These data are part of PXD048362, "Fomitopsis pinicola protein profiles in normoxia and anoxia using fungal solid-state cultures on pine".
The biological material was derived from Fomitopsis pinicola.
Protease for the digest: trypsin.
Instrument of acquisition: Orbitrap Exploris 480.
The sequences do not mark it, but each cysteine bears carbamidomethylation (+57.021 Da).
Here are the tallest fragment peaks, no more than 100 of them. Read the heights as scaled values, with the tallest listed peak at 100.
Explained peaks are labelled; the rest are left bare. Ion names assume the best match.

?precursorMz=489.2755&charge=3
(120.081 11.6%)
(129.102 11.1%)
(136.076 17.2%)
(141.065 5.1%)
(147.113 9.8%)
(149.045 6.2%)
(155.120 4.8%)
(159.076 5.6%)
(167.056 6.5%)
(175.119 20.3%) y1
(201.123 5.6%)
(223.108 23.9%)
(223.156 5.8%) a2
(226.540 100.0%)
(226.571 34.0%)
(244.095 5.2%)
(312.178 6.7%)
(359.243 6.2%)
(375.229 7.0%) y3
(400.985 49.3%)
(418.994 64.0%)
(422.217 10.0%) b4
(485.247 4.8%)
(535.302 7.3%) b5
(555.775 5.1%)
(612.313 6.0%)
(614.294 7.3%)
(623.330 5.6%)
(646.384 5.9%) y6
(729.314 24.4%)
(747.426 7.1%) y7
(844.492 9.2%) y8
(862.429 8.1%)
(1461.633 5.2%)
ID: HIGNLSPTASISIR
Estimated probability: 90%
Calculated monoisotopic mass: 1464.8049 Da
Matched intensity: 14%
Backbone bonds with an ion: 7 of 13
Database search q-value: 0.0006
From protein: Bacterial surface antigen (D15) domain-containing protein (FOMPIDRAFT_1025378, S8DZA4)
Precursor neutral mass: 1464.805 Da
Residues the ladder does not order: H1-N4, A9-I11, S12-I13